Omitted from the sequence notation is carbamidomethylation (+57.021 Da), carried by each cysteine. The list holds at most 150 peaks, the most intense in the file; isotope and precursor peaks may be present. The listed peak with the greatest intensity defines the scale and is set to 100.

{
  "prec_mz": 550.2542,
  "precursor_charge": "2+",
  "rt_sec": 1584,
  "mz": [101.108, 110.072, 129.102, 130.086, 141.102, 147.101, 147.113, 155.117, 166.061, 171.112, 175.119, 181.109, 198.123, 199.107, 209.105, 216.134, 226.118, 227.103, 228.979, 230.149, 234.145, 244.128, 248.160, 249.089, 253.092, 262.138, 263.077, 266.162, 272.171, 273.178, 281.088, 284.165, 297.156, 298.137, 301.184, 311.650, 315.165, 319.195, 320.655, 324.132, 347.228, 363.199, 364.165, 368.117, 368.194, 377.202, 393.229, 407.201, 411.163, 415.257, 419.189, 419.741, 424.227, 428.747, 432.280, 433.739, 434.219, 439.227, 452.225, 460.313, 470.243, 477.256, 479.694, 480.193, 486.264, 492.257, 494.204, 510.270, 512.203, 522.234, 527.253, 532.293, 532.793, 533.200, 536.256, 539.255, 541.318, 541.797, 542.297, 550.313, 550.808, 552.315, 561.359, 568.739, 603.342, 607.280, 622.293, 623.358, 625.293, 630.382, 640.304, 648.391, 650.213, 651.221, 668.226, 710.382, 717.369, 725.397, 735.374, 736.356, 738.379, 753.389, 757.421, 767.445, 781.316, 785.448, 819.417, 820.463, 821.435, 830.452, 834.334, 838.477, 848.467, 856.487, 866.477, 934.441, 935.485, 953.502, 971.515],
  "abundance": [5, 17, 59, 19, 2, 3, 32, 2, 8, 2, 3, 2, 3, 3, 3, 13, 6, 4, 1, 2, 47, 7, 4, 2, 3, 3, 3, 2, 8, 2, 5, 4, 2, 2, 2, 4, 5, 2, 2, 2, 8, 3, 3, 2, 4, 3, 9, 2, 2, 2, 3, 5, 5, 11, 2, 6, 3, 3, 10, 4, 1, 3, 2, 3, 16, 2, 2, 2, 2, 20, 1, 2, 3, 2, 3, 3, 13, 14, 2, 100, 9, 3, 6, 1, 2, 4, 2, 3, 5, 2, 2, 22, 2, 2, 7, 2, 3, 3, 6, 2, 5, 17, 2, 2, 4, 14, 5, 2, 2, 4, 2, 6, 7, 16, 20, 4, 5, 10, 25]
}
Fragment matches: 101.108 immonium K | 110.072 immonium H | 129.102 y1-H2O | 130.086 y1-NH3 | 147.113 y1 | 166.061 b1 | 230.149 y2-H2O | 248.160 y2 | 253.092 a2 | 263.077 b2-H2O | 281.088 b2 | 301.184 y3-H2O | 319.195 y3 | 368.117 b3 | 415.257 y4-NH3 | 432.280 y4 | 603.342 y6 | 650.213 b6-H2O | 651.221 b6-H2O 13C | 668.226 b6 | 781.316 b7 | 819.417 y8 | 834.334 b8-H2O | 934.441 y9
Best candidate: (fo)-HDSEGNLATK, probability 90%
Elemental formula: C44H70N14O19; Calculated monoisotopic mass: 1098.4942 Da; Error: -0.3 ppm; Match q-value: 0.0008; Organism: Mus musculus; Measured neutral mass: 1098.494 Da; Order not shown by the fragments: G5-N6

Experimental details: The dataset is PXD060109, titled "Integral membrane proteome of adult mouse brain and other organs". Sample species: Mus musculus. Recorded for this sample: genotype: wild type; material: forebrain; extract: integral membrane fraction (carbonate-extracted); time: adult. The sample was digested using trypsin.